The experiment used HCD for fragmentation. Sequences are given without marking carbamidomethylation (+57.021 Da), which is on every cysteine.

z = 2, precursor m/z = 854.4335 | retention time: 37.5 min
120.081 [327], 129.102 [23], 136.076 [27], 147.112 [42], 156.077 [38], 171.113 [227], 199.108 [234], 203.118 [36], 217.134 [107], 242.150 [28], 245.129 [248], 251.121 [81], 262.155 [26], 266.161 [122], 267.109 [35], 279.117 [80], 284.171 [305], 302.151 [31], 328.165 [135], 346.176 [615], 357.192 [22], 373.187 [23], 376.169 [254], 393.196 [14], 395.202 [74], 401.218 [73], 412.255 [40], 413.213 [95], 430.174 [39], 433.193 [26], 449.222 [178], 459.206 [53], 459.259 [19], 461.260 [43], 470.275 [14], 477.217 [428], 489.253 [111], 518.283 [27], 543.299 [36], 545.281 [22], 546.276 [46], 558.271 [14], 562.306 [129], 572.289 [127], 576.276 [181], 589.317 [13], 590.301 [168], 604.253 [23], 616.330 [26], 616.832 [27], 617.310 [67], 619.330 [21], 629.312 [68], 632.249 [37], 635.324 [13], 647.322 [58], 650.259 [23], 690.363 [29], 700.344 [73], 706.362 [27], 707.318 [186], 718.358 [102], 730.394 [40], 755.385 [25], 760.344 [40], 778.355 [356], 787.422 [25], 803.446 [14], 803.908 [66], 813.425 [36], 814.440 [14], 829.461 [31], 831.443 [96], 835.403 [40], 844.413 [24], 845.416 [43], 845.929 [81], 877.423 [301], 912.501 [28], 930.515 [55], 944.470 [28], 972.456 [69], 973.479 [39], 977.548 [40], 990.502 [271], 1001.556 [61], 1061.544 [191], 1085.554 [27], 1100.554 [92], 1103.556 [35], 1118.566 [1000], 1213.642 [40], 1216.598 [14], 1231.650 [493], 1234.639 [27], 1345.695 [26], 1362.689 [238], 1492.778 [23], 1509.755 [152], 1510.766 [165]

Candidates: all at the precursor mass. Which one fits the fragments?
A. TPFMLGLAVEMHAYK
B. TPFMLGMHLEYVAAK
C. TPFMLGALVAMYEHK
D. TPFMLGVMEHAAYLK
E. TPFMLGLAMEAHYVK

C, namely TPFMLGALVAMYEHK. In terms of matched b and y ions, the counts are 18 for A, 16 for B, 25 for C, 16 for D and 16 for E.

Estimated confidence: 0.99
Peak annotations:
m/z 147.112: y(1)
m/z 284.171: y(2)
m/z 413.213: y(3)
m/z 576.276: y(4)
m/z 707.318: y(5)
m/z 778.355: y(6)
m/z 877.423: y(7)
m/z 990.502: y(8)
m/z 1061.544: y(9)
m/z 1118.566: y(10)
m/z 1231.650: y(11)
m/z 616.330: y(11)++
m/z 1362.689: y(12)
m/z 1509.755: y(13)
m/z 755.385: y(13)++
m/z 803.908: y(14)++
m/z 199.108: b(2)
m/z 346.176: b(3)
m/z 477.217: b(4)
m/z 590.301: b(5)
m/z 647.322: b(6)
m/z 718.358: b(7)
m/z 831.443: b(8)
m/z 930.515: b(9)
m/z 1001.556: b(10)
m/z 129.102: y(1)-H2O
m/z 266.161: y(2)-H2O
m/z 395.202: y(3)-H2O
m/z 558.271: y(4)-H2O
m/z 760.344: y(6)-H2O
m/z 973.479: y(8)-NH3
m/z 1100.554: y(10)-H2O
m/z 1213.642: y(11)-H2O
m/z 328.165: b(3)-H2O
m/z 459.206: b(4)-H2O
m/z 572.289: b(5)-H2O
m/z 629.312: b(6)-H2O
m/z 700.344: b(7)-H2O
m/z 813.425: b(8)-H2O
m/z 912.501: b(9)-H2O
m/z 171.113: a(2)
m/z 449.222: a(4)
m/z 562.306: a(5)
m/z 619.330: a(6)
m/z 690.363: a(7)
m/z 803.446: a(8)
m/z 217.134: internal PF-CO
m/z 242.150: internal LGA
m/z 245.129: internal PF
m/z 251.121: internal FM-CO
m/z 267.109: internal EH
m/z 279.117: internal FM
m/z 302.151: internal MLG
m/z 373.187: internal MLGA
m/z 376.169: internal PFM
m/z 430.174: internal YEH
m/z 489.253: internal PFML
m/z 546.276: internal PFMLG
m/z 617.310: internal PFMLGA
m/z 120.081: immonium F
m/z 136.076: immonium Y
m/z 616.832: y(11)++ 13C
m/z 1510.766: y(13) 13C